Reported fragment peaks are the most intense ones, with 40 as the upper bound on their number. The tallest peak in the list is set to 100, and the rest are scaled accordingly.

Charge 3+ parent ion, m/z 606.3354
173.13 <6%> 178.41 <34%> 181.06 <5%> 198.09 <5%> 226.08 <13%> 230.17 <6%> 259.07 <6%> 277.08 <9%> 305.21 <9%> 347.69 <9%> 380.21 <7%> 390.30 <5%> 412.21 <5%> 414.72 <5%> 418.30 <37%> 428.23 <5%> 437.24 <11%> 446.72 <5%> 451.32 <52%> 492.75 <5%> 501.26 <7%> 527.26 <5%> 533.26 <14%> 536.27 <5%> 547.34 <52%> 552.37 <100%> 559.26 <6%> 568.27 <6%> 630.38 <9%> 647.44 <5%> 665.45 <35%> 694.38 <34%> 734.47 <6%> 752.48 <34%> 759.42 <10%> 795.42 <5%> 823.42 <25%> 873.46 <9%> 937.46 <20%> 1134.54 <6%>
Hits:
#1 [+304.2071]-LEM[+15.9949]ENQSLTK[+304.2071] - 0.99
Mass error: -3.0 ppm; Matched intensity: 74%; Bond coverage: 9 of 9; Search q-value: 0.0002; Protein match: Girdin (CCDC88A, Q3V6T2); Species: Homo sapiens; Neutral mass: 1815.984 Da; Order not fixed by the main ion series: none
Fragment ions:
173.13 <6%> [?] 178.41 <34%> [?] 181.06 <5%> [?] 198.09 <5%> [?] 226.08 <13%> [?] 230.17 <6%> [?] 259.07 <6%> [internal EM[+15.9949]-H2O] 277.08 <9%> [internal EM[+15.9949]] 305.21 <9%> [tag ion] 347.69 <9%> [?] 380.21 <7%> [?] 390.30 <5%> [a1+] 412.21 <5%> [?] 414.72 <5%> [?] 418.30 <37%> [b1+] 428.23 <5%> [?] 437.24 <11%> [?] 446.72 <5%> [?] 451.32 <52%> [y1+] 492.75 <5%> [?] 501.26 <7%> [?] 527.26 <5%> [?] 533.26 <14%> [?] 536.27 <5%> [?] 547.34 <52%> [b2+] 552.37 <100%> [y2+] 559.26 <6%> [?] 568.27 <6%> [?] 630.38 <9%> [b3-CH4SO+] 647.44 <5%> [y3-H2O+] 665.45 <35%> [y3+] 694.38 <34%> [b3+] 734.47 <6%> [y4-H2O+] 752.48 <34%> [y4+] 759.42 <10%> [b4-CH4SO+] 795.42 <5%> [a4+] 823.42 <25%> [b4+] 873.46 <9%> [b5-CH4SO+] 937.46 <20%> [b5+] 1134.54 <6%> [b7-H2O+]

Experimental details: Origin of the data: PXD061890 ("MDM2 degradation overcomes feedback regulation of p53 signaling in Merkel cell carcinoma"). Taxon: Homo sapiens. Cleaved with trypsin. Mass spectrometer: Orbitrap Fusion Lumos. Fragmentation method: HCD.